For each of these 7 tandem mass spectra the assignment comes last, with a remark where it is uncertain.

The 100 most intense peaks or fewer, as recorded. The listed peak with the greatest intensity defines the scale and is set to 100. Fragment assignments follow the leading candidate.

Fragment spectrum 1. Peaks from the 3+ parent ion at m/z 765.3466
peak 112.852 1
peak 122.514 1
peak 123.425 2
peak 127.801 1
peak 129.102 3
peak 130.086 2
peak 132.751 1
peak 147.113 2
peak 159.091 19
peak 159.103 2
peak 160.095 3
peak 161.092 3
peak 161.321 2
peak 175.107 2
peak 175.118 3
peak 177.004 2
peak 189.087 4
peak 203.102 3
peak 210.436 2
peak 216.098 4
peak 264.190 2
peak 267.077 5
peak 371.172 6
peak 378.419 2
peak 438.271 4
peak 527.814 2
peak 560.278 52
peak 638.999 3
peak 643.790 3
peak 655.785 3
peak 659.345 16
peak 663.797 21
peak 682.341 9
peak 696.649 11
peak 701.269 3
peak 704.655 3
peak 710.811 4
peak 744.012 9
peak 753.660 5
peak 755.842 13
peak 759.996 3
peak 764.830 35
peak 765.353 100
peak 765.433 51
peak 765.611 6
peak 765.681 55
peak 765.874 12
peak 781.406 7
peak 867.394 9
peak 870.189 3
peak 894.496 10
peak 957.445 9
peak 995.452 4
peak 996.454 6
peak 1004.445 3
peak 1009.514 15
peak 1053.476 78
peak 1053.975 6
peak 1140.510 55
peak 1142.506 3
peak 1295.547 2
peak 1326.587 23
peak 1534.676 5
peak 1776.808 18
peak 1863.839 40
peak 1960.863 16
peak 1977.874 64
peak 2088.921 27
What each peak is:
* 1053.48 = y(17)²⁺
* 1977.87 = y(16)
* 1863.84 = y(15)
* 2088.92 = y(17)-NH3
* 1776.81 = y(14)
* 1960.86 = y(16)-NH3
* 894.50 = y(7)
* 744.01 = precursor-CH4SO³⁺
* 682.34 = y(5)
* 781.41 = y(6)
* 1053.98 = y(17)²⁺ isotope
* 1534.68 = y(12)
* 189.09 = b(2)
* 710.81 = y(11)²⁺
* 216.10 = int SQ
* 438.27 = y(3)
* 161.09 = a(2)
* 129.10 = y(1)-H2O
* 147.11 = y(1)
* 130.09 = y(1)-NH3
Peptide: TSQNSELNNM(+15.99)QDLVEDYKK with a sodium ion in place of a proton (+21.982 Da); the site is not settled
Assignment confidence: 90%
Protein's organism: Homo sapiens

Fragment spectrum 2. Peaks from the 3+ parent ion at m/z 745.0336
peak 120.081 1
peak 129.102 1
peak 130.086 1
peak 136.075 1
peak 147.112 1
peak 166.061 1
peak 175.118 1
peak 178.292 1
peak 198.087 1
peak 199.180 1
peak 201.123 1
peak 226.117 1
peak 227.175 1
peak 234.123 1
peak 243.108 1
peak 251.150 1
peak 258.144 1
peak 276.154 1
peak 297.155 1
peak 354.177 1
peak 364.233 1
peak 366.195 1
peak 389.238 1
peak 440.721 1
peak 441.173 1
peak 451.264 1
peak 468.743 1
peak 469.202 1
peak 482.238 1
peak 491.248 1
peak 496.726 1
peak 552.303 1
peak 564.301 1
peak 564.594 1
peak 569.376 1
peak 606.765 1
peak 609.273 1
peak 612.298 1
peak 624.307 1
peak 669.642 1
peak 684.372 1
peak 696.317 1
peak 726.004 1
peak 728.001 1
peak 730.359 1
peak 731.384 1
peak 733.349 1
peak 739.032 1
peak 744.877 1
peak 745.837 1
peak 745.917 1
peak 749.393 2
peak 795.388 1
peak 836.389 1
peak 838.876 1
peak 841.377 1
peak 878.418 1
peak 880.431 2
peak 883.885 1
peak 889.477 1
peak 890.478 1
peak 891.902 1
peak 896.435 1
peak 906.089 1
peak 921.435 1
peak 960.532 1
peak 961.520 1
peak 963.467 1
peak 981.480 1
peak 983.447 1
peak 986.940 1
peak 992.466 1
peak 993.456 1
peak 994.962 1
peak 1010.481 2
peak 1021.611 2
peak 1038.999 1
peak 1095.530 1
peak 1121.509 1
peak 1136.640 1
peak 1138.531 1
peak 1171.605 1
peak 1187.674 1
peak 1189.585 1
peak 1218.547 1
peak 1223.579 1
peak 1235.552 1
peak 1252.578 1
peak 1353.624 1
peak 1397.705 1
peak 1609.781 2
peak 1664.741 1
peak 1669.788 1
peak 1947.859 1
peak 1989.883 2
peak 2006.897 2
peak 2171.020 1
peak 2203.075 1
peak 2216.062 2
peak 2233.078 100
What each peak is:
* 2233.08 = precursor
* 1989.88 = y(17)-NH3
* 1609.78 = b(14)
* 2006.90 = y(17)
* 1669.79 = y(14)
* 739.03 = precursor-H2O³⁺
* 836.39 = y(7)
* 1397.71 = b(12)
* 199.18 = a(2)
* 624.31 = y(5)
* 175.12 = y(1)
* 564.30 = b(5)
* 227.18 = b(2)
* 669.64 = y(17)³⁺
* 1171.61 = b(10)
* 120.08 = Imm-F
* 994.96 = y(17)-H2O²⁺
Peptide: LISVEPRPEQPEPDFQSSR and a sodium ion in place of a proton (+21.982 Da), position not fixed by the fragments
Assignment confidence: 30%

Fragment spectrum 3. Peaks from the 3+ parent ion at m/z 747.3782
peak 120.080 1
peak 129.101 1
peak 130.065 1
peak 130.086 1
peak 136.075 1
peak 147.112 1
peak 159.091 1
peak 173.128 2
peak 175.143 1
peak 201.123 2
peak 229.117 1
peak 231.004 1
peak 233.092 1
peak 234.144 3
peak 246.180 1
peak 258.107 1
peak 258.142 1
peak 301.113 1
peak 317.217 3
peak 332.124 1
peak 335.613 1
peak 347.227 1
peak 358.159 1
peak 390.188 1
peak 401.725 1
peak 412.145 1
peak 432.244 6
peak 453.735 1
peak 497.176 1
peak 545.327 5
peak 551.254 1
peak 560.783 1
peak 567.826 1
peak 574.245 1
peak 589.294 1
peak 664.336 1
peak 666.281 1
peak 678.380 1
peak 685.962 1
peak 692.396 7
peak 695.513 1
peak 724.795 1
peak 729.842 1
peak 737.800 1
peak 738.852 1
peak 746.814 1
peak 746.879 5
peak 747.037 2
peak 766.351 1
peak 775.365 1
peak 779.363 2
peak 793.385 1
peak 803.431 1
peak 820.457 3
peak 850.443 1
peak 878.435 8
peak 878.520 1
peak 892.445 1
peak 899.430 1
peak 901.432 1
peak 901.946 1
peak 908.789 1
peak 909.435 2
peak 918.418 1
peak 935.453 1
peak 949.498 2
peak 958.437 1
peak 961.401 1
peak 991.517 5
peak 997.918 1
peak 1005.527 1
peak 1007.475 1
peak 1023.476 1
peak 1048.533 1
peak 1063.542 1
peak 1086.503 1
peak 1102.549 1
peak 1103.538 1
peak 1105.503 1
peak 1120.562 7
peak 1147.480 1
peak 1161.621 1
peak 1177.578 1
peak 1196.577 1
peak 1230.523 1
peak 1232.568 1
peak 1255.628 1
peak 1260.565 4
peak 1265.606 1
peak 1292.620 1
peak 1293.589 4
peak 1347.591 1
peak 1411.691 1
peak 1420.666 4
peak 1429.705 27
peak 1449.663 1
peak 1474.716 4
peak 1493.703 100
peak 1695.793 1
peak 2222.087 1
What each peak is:
* 1120.56 = precursor²⁺
* 545.33 = y(5)
* 234.14 = y(2)
* 201.12 = b(2)
* 173.13 = a(2)
* 147.11 = y(1)
* 1449.66 = b(12)-H2O
* 129.10 = y(1)-H2O
* 1695.79 = b(14)
* 130.09 = y(1)-NH3
* 120.08 = Imm-F
* 347.23 = y(3)
* 918.42 = b(8)-H2O
Peptide: TVEKDFDTHKEHEVTPISK
Assignment confidence: 35%

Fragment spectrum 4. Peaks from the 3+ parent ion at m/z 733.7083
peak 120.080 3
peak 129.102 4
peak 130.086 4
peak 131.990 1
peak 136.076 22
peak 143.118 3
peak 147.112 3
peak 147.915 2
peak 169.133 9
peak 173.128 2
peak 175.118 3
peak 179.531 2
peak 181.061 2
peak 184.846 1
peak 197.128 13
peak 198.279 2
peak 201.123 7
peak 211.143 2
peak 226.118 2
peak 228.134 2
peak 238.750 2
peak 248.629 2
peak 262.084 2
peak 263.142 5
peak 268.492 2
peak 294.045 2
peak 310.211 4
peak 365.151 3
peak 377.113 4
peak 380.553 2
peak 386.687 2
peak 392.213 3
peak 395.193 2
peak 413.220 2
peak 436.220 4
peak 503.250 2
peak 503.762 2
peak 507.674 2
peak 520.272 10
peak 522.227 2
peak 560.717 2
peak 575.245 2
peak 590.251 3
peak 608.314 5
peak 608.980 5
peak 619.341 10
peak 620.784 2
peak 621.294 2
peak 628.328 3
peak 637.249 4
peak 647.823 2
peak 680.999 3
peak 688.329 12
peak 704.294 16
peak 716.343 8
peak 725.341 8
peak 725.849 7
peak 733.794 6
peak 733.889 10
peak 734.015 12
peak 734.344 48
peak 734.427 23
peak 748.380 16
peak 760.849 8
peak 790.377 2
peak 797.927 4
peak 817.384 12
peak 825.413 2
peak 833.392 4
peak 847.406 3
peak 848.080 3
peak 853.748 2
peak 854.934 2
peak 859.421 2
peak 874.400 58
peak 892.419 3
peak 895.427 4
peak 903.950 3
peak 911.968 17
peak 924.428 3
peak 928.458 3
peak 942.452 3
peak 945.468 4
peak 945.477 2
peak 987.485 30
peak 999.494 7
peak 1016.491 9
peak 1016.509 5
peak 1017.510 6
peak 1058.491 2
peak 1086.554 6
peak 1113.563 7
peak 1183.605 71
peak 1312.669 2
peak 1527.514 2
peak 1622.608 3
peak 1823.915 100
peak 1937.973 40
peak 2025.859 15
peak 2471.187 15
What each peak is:
* 1183.61 = y(12)
* 874.40 = y(9)
* 987.49 = y(10)
* 704.29 = y(7)
* 197.13 = b(2)-CH4SO
* 817.38 = y(8)
* 688.33 = b(6)
* 1113.56 = b(11)
* 1086.55 = y(11)
* 1016.51 = b(10)
* 310.21 = int PVI
* 945.47 = b(9)
* 590.25 = y(6)
* 175.12 = y(1)
* 647.82 = y(14)-NH3²⁺
* 575.25 = b(5)
* 228.13 = int VGA
* 226.12 = int GAP
Peptide: IM(+15.99)DQAITVGAPVIGLNDS(+27.99)GGAR
Assignment confidence: 85%
Theoretical neutral mass: 2198.1001 Da; Precursor mass error: +1.3 ppm; Matched intensity: 31%; Bonds covered: 11 of 21; Protein's organism: Mus musculus

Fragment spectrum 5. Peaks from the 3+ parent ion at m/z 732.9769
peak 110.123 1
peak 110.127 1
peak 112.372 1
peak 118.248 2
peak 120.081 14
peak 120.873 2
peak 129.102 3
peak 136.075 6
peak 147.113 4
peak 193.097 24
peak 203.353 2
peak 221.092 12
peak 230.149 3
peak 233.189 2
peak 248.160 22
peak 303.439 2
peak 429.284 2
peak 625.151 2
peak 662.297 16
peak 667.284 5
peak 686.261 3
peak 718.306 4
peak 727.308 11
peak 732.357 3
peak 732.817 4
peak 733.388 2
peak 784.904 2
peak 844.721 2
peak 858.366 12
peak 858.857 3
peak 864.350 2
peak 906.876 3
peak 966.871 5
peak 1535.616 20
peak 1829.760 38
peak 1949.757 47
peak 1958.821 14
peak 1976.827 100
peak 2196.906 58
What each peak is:
* 1976.83 = y(17)
* 2196.91 = precursor
* 1949.76 = b(17)
* 1829.76 = y(16)
* 193.10 = a(2)
* 248.16 = y(2)
* 1535.62 = b(13)
* 662.30 = y(6)
* 120.08 = Imm-F
* 1958.82 = y(17)-H2O
* 221.09 = b(2)
* 858.37 = y(15)²⁺
* 136.08 = Imm-Y
* 147.11 = y(1)
* 129.10 = y(1)-H2O
* 230.15 = y(2)-H2O
* 906.88 = y(16)-NH3²⁺
* 864.35 = y(8)
Peptide: GYFNEELSEILSDPSDDTK + a calcium ion in place of two protons (+37.947 Da) (site open)
Assignment confidence: 40%

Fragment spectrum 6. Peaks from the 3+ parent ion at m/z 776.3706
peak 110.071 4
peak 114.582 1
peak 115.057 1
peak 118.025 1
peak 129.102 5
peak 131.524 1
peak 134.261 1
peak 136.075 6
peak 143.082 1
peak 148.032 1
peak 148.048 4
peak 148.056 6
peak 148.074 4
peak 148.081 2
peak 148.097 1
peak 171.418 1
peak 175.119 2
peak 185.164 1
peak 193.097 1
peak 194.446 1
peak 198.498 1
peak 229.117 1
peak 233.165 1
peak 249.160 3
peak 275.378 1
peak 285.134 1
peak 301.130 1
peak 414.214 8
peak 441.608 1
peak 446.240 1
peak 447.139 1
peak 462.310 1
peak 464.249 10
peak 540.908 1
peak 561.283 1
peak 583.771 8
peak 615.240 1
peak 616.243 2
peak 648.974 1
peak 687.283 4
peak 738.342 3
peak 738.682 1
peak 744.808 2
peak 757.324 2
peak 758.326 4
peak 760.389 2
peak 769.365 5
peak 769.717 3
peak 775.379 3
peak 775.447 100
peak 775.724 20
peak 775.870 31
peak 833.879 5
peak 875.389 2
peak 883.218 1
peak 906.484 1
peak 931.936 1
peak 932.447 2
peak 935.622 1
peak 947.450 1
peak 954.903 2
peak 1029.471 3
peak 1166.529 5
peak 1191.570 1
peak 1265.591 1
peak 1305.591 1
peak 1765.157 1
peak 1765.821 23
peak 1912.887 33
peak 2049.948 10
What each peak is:
* 1912.89 = y(16)
* 1765.82 = y(15)
* 2049.95 = y(17)
* 464.25 = y(4)
* 414.21 = b(3)
* 583.77 = y(9)²⁺
* 136.08 = Imm-Y
* 833.88 = y(14)²⁺
* 129.10 = y(1)-H2O
* 769.37 = y(13)²⁺
* 1166.53 = y(9)
* 110.07 = Imm-H
* 1029.47 = y(8)
* 738.34 = y(18)³⁺
* 249.16 = a(2)
* 875.39 = b(14)²⁺
* 931.94 = b(15)²⁺
* 738.68 = y(18)³⁺ isotope
* 229.12 = int VE
* 561.28 = b(4)
* 1265.59 = y(10)
* 285.13 = int HF
* 301.13 = int YH
* 446.24 = y(4)-H2O
Peptide: IYHFVEGQSVHYEC(+57.02)IPGYK isolated at M+1
Assignment confidence: 99%
Theoretical neutral mass: 2325.0888 Da; Matched intensity: 39%; Bonds covered: 11 of 18; Protein's organism: Mus musculus

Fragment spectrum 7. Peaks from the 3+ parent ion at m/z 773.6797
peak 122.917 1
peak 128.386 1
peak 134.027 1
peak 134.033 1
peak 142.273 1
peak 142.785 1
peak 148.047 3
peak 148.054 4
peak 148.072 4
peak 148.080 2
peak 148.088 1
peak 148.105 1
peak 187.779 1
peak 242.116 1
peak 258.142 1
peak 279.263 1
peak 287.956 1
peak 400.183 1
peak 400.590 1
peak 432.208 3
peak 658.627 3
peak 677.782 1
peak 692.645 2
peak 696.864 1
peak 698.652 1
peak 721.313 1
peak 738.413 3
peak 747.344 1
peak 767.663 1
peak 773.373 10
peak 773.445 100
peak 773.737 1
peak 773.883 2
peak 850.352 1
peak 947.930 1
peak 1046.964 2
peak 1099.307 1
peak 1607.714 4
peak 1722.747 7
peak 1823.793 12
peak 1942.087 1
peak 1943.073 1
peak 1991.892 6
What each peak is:
* 1823.79 = y(18)
* 1722.75 = y(17)
* 1991.89 = y(20)
* 1607.71 = y(16)
* 738.41 = y(7)
* 1046.96 = y(21)²⁺
* 947.93 = y(19)²⁺
* 767.66 = precursor-H2O³⁺
Peptide: EPTPATN(+0.98)GC(+57.02)TGDANGHPQAPTPK
Assignment confidence: 35%
Next best: EPTPATNGC(+57.02)TGDAN(+0.98)GHPQAPTPK, 25%

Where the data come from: Sample source (organism): Mus musculus. Short-term expanded CD4+ T cells were lysed in n-dodecyl-β-maltoside buffer. Affinity purification was on Strep-Tactin beads with D-biotin elution, then tryptic digestion. Analysis was on an Orbitrap Fusion Lumos using DDA HCD for the spectral library and SWATH-MS for quantification. The peptides result from digestion with trypsin. Instrument for these spectra: Orbitrap Fusion Lumos. Charge deconvolution was applied to those fragments whose charge was readable.